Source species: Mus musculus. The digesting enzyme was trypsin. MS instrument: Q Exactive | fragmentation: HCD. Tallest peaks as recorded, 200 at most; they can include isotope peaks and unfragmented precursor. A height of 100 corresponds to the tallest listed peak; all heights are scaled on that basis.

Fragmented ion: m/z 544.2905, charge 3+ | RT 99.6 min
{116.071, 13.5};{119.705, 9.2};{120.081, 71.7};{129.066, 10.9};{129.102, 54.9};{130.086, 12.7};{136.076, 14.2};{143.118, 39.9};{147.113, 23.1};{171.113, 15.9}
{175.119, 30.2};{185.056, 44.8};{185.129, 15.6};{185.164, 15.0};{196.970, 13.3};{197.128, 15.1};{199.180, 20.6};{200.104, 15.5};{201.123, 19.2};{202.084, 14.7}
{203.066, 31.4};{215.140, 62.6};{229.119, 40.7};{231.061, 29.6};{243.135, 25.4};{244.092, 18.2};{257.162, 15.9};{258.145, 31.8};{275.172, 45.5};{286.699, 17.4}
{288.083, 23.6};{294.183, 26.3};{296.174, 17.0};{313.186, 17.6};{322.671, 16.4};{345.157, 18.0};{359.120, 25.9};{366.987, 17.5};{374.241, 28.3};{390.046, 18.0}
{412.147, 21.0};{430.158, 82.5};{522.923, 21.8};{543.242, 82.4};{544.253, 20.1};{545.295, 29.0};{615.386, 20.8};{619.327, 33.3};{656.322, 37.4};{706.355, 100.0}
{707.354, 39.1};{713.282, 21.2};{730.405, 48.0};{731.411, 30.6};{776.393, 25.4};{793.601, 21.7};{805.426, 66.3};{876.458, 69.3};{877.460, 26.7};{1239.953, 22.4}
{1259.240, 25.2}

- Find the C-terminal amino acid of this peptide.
  Lysine, K.

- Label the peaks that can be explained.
  y1 +K	147.113
y2 +Q	275.172
y3 +V	374.241
y5 +NM	619.327
y6 +S	706.355
y7 +V	805.426
y8 +A	876.458
b2 +DD	231.061
b3 +G	288.083
b4 +A	359.120
b5 +A	430.158
b7 +IL	656.322
y1-H2O	129.102
y1-NH3	130.086
y2-H2O	257.162
y2-NH3	258.145
b5-H2O	412.147
a2	203.066
int. GA	129.066
int. VA-CO	143.118
int. VA	171.113
int. AI	185.129
int. GAA	200.104
int. SN	202.084
int. DGA	244.092
int. GAAI	313.186
int. NMV	345.157
y6 M+1	707.354
y8 M+1	877.460

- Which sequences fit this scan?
  DDGAAILVAVSNMVQK (prob. 0.99)

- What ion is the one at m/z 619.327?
  The ion y5 accounts for m/z 619.327: the last 5 residues (NMVQK), charge 1+.

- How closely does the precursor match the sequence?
  +6.2 ppm, based on a calculated m/z of 544.2871.

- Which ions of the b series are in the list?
  b2, b3, b4, b5 and b7.

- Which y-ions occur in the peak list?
  y1, y2, y3, y5, y6, y7 and y8.